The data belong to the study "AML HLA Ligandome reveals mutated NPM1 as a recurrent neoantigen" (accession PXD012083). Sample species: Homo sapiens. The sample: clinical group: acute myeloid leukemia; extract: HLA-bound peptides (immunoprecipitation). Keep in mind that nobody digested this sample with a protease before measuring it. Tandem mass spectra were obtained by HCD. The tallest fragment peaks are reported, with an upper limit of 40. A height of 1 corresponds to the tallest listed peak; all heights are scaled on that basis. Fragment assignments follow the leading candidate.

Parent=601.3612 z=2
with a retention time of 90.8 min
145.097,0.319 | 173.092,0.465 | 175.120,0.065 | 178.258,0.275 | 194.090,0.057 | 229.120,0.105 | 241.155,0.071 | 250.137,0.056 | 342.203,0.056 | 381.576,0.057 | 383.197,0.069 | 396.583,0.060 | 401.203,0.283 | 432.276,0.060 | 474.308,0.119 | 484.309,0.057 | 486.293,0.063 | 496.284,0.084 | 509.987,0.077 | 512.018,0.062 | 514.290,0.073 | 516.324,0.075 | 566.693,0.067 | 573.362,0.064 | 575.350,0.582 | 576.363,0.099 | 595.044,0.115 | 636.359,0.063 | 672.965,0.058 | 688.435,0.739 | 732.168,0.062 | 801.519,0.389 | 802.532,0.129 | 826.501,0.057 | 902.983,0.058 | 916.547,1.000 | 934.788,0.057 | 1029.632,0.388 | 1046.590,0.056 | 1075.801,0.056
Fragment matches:
175.120 y1
474.308 y4
575.350 y5
688.435 y6
801.519 y7
916.547 y8
1029.632 y9
173.092 b2
401.203 b4
514.290 b5
383.197 b4-H2O
145.097 a2
486.293 a5
229.120 internal ID
342.203 internal IDI
Top hit: TAIDILTTVVR
How sure: 99%
Close rivals: n/a
Modified residues: none
Precursor error: +0.0 ppm
Matched intensity: 71%
Source protein: Importin-9 (IPO9, Q96P70)
Species: Homo sapiens
Observed mass: 1200.708 Da